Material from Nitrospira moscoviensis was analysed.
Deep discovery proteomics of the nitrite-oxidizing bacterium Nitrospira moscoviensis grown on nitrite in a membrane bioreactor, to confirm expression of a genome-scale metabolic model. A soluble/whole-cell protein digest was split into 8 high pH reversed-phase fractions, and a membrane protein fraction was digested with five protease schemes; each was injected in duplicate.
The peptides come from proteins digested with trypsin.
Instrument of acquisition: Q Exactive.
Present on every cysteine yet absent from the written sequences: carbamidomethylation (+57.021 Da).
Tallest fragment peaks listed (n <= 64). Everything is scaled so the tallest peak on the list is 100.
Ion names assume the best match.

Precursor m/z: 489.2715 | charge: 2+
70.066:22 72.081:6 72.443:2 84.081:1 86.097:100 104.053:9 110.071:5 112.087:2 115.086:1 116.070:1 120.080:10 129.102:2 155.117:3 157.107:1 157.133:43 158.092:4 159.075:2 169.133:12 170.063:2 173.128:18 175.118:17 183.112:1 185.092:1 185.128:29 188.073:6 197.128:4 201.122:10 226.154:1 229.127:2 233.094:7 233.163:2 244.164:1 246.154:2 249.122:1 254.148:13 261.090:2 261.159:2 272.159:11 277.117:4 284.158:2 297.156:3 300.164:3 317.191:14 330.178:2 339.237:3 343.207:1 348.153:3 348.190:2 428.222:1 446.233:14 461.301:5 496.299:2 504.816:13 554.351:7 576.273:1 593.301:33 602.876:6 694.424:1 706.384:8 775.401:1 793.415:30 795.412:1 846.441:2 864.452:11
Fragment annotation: 175.118 = y1, 246.154 = y2, 317.191 = y3, 446.233 = y4, 593.301 = y5, 297.156 = y5 2+, 706.384 = y6, 793.415 = y7, 864.452 = y8, 185.128 = b2, 272.159 = b3, 157.107 = y1-H2O, 158.092 = y1-NH3, 229.127 = y2-NH3, 300.164 = y3-NH3, 428.222 = y4-H2O, 576.273 = y5-NH3, 775.401 = y7-H2O, 846.441 = y8-H2O, 254.148 = b3-H2O, 157.133 = a2, 244.164 = a3, 159.075 = internal AS, 173.128 = internal SL-CO, 183.112 = internal SL-H2O, 201.122 = internal SL, 233.163 = internal LF-CO, 249.122 = internal FE-CO, 261.159 = internal LF, 277.117 = internal FE, 330.178 = internal SLF-H2O, 348.153 = internal FEA, 348.190 = internal SLF, 86.097 = immonium L/I, 112.087 = immonium R-NH3, 120.080 = immonium F
Suggested sequence: LASLFEAAR
Posterior probability: 0.99
Also possible: none
Modified residues: none; Elemental formula: C44H72N12O13; Calculated mass: 976.5342 Da; Precursor error: -5.9 ppm; Cleavages seen: 8 of 8; Protein match: Nitroreductase (NITMOv2_0027, A0A0K2G684); Protein's organism: Nitrospira moscoviensis; Measured neutral mass: 976.528 Da; Stretches of unproven order: none